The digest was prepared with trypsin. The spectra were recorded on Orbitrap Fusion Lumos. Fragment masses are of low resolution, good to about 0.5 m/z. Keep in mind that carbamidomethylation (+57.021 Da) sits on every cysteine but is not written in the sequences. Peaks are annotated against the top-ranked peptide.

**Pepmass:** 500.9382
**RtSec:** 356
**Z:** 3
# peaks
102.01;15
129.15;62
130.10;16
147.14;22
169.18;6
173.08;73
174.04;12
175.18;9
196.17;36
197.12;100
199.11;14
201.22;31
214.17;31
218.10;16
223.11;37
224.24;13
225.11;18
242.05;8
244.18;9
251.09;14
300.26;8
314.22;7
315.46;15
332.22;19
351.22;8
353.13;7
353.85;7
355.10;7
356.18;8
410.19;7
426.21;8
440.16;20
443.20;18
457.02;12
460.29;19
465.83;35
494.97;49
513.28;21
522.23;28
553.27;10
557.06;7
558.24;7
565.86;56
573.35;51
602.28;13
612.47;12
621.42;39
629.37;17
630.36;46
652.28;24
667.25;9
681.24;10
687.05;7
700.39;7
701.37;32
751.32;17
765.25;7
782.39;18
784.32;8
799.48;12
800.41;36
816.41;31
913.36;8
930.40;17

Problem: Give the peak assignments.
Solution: y1 at 147.14 | y2 at 218.10 | y3 at 332.22 | y4 at 460.29 | y5 at 573.35 | y6 at 701.37 | y6++ at 351.22 | y7 at 816.41 | y8 at 930.40 | y8++ at 465.83 | y9++ at 522.23 | y10++ at 565.86 | y11++ at 630.36 | y12++ at 687.05 | b2 at 242.05 | b7 at 800.41 | y1-H2O at 129.15 | y3-H2O at 314.22 | y4-NH3 at 443.20 | y7-NH3 at 799.48 | y10-H2O++ at 557.06 | b2-NH3 at 225.11 | b3-H2O at 353.13 | b4-H2O at 440.16 | b5-H2O at 553.27 | b7-H2O at 782.39 | a2 at 214.17 | prec-H2O+++ at 494.97

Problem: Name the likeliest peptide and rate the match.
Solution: QIESLNDKLQNAK (very strong)

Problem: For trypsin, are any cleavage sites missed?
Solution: 1, C-terminal to K8.